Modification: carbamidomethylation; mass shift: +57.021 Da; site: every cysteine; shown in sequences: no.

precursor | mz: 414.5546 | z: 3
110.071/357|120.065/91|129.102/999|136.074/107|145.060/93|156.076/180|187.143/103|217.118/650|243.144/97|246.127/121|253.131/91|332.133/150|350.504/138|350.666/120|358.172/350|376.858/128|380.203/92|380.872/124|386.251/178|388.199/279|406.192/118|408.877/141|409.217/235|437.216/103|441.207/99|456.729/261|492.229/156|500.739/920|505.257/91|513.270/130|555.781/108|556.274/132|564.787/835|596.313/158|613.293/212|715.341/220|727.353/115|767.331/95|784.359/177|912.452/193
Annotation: y8++ 500.739, y9++ 564.787, y2 217.118, imm. H 110.071, y5 596.313, y8-NH3++ 492.229, prec-NH3+++ 408.877, y9-NH3++ 556.274, b8++ 513.270, y9+++ 376.858, y6 727.353, y9-H2O++ 555.781, internal NK 243.144, internal HNK 380.203, y1 120.065
Top candidate: IKCLMHNKPT
Certainty: 99%
Modified residues: only the fixed ones
Formula: C53H92N16O14S2
Monoisotopic mass: 1240.6420 Da
Precursor error: -0.1 ppm

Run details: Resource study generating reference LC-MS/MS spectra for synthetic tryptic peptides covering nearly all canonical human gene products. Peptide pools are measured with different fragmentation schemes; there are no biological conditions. Experimental condition: run type: standard. Which fragmentation method? HCD. These are synthetic peptides, not a digest.